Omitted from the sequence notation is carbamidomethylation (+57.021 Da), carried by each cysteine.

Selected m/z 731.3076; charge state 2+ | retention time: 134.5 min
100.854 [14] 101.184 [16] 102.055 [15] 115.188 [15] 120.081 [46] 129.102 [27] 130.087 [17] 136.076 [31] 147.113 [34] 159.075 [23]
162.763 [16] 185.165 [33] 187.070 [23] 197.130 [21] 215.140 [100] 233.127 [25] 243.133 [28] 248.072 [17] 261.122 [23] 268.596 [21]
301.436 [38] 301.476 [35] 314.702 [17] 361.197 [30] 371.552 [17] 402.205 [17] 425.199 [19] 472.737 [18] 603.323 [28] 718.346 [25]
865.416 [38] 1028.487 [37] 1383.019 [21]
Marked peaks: [(361.197, "y2"), (603.323, "y4"), (718.346, "y5"), (865.416, "y6"), (1028.487, "y7"), (187.070, "b2"), (159.075, "a2"), (102.055, "immonium E"), (120.081, "immonium F"), (136.076, "immonium Y")]
Match: DASCYFDIEWR
Match confidence: near certain, 99%
Modifications: only the fixed ones; Elemental formula: C65H88N16O21S; Monoisotopic mass: 1460.6031 Da; Cleavages seen: 6 of 10; Neutral mass: 1460.601 Da

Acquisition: Organism of origin: Sus scrofa domesticus. The proteins underwent trypsin digestion. Spectra were acquired by HCD fragmentation; the instrument was Q Exactive HF.